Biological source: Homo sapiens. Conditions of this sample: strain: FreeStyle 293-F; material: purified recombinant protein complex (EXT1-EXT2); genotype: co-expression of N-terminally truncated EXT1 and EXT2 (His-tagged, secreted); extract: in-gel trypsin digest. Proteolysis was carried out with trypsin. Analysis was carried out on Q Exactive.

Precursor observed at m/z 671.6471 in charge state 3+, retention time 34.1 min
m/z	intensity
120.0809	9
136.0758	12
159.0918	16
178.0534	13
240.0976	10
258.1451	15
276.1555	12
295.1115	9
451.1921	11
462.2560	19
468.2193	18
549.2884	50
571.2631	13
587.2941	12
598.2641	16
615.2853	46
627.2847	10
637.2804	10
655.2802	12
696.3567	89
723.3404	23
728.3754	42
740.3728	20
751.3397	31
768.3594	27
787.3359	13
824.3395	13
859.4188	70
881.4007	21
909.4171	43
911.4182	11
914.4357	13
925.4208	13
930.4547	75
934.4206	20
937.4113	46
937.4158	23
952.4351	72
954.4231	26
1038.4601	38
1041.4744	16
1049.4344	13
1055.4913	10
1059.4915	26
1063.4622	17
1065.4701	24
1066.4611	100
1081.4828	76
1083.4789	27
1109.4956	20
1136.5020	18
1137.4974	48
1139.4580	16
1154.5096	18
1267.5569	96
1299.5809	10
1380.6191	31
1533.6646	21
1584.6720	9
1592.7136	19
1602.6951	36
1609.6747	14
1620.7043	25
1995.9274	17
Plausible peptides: {"QQTQFLWEAYFSSVEK plus a sodium ion in place of a proton (+21.982 Da), site not determined": "good, 90%"}
Source protein: Exostosin-1 (EXT1, Q16394)
Protein positions: 406-421
Organism: Homo sapiens
Annotation: 276.16 [y_2], 462.26 [y_4], 549.29 [y_5], 696.36 [y_6], 859.42 [y_7], 930.45 [y_8], 1081.48 [y_9], 1267.56 [y_10], 1083.48 [b_8], 1154.51 [b_9], 258.15 [y_2-H2O], 1063.46 [y_9-H2O], 934.42 [y_15-NH3(2+)], 240.10 [b_2-NH3], 468.22 [b_4-H2O], 615.29 [b_5-H2O], 728.38 [b_6-H2O], 1065.47 [b_8-H2O], 1066.46 [b_8-NH3], 1136.50 [b_9-H2O], 1137.50 [b_9-NH3], 1299.58 [b_10-H2O], 1533.66 [b_12-H2O], 1620.70 [b_13-H2O], 1055.49 [a_8], 451.19 [LWE(na) internal], 598.26 [FLWE(na) internal], 120.08 [F immonium], 136.08 [Y immonium], 159.09 [W immonium]